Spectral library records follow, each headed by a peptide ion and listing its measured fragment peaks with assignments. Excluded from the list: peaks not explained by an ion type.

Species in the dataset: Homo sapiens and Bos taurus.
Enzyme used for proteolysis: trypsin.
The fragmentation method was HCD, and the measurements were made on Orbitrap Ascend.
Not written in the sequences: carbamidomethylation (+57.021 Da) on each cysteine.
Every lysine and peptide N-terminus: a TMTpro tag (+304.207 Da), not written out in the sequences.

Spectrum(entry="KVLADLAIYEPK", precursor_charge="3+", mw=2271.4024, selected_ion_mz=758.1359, mz_values=[305.213, 451.321, 477.276, 510.849, 548.372, 568.366, 624.904, 659.392, 660.420, 716.962, 840.474], intensity_values=[22, 61, 9, 11, 98, 53, 34, 11, 100, 67, 49], assignment=["intact tag", "y1", "y5++", "b4++", "y2", "b5++", "b6++", "y3-H2O", "b7++", "b8++", "y4"])
Certainty: 99%

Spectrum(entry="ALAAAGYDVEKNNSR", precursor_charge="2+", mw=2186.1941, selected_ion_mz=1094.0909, mz_values=[175.117, 305.213, 348.254, 376.255, 489.332, 560.363, 631.404, 702.440, 759.453, 922.533, 1037.555, 1085.084, 1085.577, 1150.655, 1265.663, 1485.750, 1556.781, 1557.780, 1627.830, 1698.879, 1811.931], intensity_values=[18, 22, 14, 97, 74, 83, 76, 43, 17, 51, 45, 40, 93, 100, 46, 56, 35, 46, 45, 57, 27], assignment=["y1", "intact tag", "a1", "b1", "b2", "b3", "b4", "b5", "b6", "b7", "b8", "parent-H2O++", "parent-NH3++", "y7", "b10", "y10", "y11", "y11 M+1", "y12", "y13", "y14"])
Certainty: 99%

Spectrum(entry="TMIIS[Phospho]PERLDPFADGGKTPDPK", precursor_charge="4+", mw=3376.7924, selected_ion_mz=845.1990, mz_values=[305.211, 406.257, 451.315, 548.367, 611.306, 650.384, 704.415, 721.896, 760.442, 763.461, 770.883, 820.703, 820.953, 821.204, 832.482, 861.484, 905.812, 919.510, 936.986, 1224.677, 1442.784, 1477.743], intensity_values=[5, 3, 5, 49, 3, 5, 8, 25, 10, 3, 14, 49, 100, 95, 11, 5, 4, 22, 5, 3, 4, 4], assignment=["intact tag", "b1", "y1", "y2", "internal-PERLD", "b3", "y8++", "b10-H3PO4++", "y4", "b4", "b10++", "parent-H3PO4++++", "parent-H3PO4++++ M+1", "parent-H3PO4++++ M+2", "b5-H3PO4", "y5", "b19+++", "y12++", "b14-H3PO4++", "y17++", "b10-H3PO4", "y21-H2O++"])
Certainty: 99%

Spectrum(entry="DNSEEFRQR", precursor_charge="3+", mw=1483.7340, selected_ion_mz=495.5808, mz_values=[158.092, 175.118, 286.152, 303.676, 368.197, 420.238, 533.255, 589.322, 603.305, 621.314, 718.365, 879.401], intensity_values=[10, 53, 10, 52, 24, 36, 100, 33, 13, 20, 17, 18], assignment=["y1-NH3", "y1", "y2-NH3", "y4++", "y5++", "b1", "y8++", "y4-NH3", "b3-H2O", "b3", "y5-NH3", "b5"])
Certainty: 99%